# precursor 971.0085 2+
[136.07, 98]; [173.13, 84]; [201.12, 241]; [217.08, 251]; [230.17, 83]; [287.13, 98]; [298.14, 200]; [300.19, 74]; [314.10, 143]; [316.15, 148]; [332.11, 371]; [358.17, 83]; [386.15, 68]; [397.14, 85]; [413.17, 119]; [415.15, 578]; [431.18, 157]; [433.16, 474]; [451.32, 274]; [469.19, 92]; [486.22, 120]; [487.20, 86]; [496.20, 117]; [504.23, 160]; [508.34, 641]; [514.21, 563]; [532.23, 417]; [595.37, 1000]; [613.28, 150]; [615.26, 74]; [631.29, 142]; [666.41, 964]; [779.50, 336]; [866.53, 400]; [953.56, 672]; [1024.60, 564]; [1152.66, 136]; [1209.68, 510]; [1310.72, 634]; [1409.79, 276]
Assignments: [(173.13, "TV-CO internal"), (201.12, "TV internal"), (217.08, "b2"), (287.13, "TGQ internal"), (298.14, "DTV-H2O internal"), (300.19, "TVV internal"), (314.10, "b3-H2O"), (316.15, "DTV internal"), (332.11, "b3"), (358.17, "TGQA internal"), (415.15, "b4-H2O"), (431.18, "DDTV internal"), (433.16, "b4"), (451.32, "y1"), (504.23, "a5"), (508.34, "y2"), (514.21, "b5-H2O"), (532.23, "b5"), (595.37, "y3"), (613.28, "b6-H2O"), (631.29, "b6"), (666.41, "y4"), (779.50, "y5"), (866.53, "y6"), (953.56, "y7"), (1024.60, "y8"), (1152.66, "y9"), (1209.68, "y10"), (1310.72, "y11"), (1409.79, "y12")]
Sequence: TDDTVVTGQASSLASGK[TMTpro]
Match probability: 0.99
Modified residues: a TMTpro tag on K17
Calculated mass: 1940.0023 Da
Mass error: +0.1 ppm
Share of listed intensity explained: 92%
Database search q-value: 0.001
Organism: Python bivittatus

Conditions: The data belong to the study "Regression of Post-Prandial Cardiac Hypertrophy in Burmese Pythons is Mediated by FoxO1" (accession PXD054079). Species: Python bivittatus. Sample details: material: heart ventricle tissue; mixed: pooled feeding timepoints (TMT multiplex). The digesting enzyme was trypsin. The spectra were recorded on Q Exactive HF-X. Fragment m/z values are singly charged equivalents where a charge could be assigned, and as recorded otherwise.